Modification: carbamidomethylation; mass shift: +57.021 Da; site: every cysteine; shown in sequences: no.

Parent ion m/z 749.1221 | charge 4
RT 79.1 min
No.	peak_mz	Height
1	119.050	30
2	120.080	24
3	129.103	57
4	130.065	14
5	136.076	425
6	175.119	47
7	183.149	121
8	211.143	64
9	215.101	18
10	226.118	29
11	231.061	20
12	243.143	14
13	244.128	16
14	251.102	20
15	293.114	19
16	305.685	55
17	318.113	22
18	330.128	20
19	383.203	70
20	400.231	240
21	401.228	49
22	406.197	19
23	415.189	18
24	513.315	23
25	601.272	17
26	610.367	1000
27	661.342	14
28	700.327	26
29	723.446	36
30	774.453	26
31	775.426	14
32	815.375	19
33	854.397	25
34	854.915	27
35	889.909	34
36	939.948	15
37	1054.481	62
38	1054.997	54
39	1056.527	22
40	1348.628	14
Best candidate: GDNKWVDKIYELMDAVDDYIPIPQR
Probability: 0.99
Mods: none; Molecular formula: C135H205N33O42S; Theoretical neutral mass: 2992.4641 Da; Mass error: -1.6 ppm; Share of listed intensity explained: 88%; Cleavages seen: 14 of 24
Fragment assignments: {"136.076": "Y immonium", "175.119": "y(1)", "183.149": "int IP-CO", "211.143": "int IP", "215.101": "int VD", "226.118": "int PQ", "231.061": "int DD", "243.143": "int NK", "244.128": "int DK", "293.114": "int YE", "305.685": "y(5)^2", "318.113": "int MDA", "330.128": "int VDD", "383.203": "y(3)-NH3", "400.231": "y(3)", "406.197": "int IYE", "415.189": "b(4)", "513.315": "y(4)", "601.272": "b(5)", "610.367": "y(5)", "700.327": "b(6)", "723.446": "y(6)", "815.375": "b(7)", "854.397": "b(14)^2", "889.909": "b(15)^2", "1054.481": "b(18)^2", "1056.527": "b(9)", "1348.628": "b(11)"}

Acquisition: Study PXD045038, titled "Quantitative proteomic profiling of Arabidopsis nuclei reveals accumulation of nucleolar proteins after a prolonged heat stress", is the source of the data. The specimen is from Arabidopsis thaliana. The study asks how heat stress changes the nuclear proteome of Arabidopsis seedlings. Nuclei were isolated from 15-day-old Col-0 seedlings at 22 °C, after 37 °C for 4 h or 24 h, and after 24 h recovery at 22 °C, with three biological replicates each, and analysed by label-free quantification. Protease used: trypsin. Recorded on Q Exactive Plus.